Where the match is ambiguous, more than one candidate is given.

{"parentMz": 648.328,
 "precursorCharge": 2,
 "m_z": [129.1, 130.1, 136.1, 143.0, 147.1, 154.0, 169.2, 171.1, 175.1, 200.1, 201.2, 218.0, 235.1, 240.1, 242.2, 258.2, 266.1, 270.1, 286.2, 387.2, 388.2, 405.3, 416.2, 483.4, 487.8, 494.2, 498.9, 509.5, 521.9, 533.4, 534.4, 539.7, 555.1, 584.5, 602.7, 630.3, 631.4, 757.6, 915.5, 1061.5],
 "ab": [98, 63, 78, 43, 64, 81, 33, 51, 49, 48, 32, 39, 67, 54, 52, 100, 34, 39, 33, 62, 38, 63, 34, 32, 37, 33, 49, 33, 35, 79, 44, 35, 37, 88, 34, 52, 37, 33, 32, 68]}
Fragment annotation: 129.1 -> y_1-H2O; 147.1 -> y_1; 235.1 -> b_2; 405.3 -> y_3; 487.8 -> y_8²⁺; 533.4 -> y_4; 1061.5 -> y_9
Rank 1: SM[Oxidation]SSLQIKEEK (99%)
Matched intensity: 24%; Backbone bonds with an ion: 5 of 10; Species: Mus musculus; Precursor neutral mass: 1294.641 Da; Order not shown by the fragments: S1-M2, S4-I7

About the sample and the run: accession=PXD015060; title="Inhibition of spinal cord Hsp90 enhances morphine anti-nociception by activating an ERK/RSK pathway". The sample under study is from Mus musculus. Recorded for this sample: material: spinal cord lysate; extract: SDS-PAGE gel slice, in-gel trypsin digest. Instrument for these spectra: Orbitrap Fusion Lumos. Fragments were measured at unit resolution, so match them within 0.5 m/z.